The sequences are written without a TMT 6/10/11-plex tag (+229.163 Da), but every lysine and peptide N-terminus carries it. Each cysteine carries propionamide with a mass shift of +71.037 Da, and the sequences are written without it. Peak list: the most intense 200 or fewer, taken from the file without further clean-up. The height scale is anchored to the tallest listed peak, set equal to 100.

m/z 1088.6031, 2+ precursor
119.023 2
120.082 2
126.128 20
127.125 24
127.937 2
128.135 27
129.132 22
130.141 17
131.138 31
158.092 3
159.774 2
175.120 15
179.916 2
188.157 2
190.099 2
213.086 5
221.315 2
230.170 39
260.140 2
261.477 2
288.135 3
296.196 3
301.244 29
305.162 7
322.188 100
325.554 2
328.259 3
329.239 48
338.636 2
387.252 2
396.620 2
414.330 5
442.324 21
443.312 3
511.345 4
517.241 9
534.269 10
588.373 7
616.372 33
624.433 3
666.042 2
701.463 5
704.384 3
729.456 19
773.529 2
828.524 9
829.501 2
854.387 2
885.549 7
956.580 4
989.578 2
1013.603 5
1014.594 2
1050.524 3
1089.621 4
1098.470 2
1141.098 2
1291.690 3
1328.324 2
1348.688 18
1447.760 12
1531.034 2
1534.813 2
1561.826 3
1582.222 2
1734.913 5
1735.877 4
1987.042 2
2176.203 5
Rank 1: VICLVGAGISTSAGIPDFR, very strong
Modifications: only the fixed ones
Theoretical neutral mass: 2175.1925 Da
Precursor error: -0.4 ppm
Matched intensity: 85%
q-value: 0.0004
Protein's organism: Mus musculus
Observed mass: 2175.192 Da
Residues the ladder does not order: S10-I15, P16-D17
Assignments: 120.082 [immonium F] | 126.128 [reporter ion] | 127.125 [reporter ion] | 128.135 [reporter ion] | 129.132 [reporter ion] | 130.141 [reporter ion] | 131.138 [reporter ion] | 158.092 [y1-NH3] | 175.120 [y1] | 213.086 [internal PD] | 230.170 [intact tag] | 301.244 [a1] | 305.162 [y2-NH3] | 322.188 [y2] | 329.239 [b1] | 414.330 [a2] | 442.324 [b2] | 517.241 [y4-NH3] | 534.269 [y4] | 588.373 [a3] | 616.372 [b3] | 701.463 [a4] | 729.456 [b4] | 828.524 [b5] | 885.549 [b6] | 956.580 [b7] | 1013.603 [b8] | 1050.524 [y10] | 1348.688 [y14] | 1447.760 [y15] | 2176.203 [parent]

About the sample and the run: The biological material was derived from Mus musculus. Recorded for this sample: material: brain myelin; mixed conditions: wild type and FA2H knockout at 6, 13 and 17 months. The peptides come from proteins digested with trypsin. Spectrometer: LTQ Orbitrap Velos. Charge deconvolution was applied to those fragments whose charge was readable.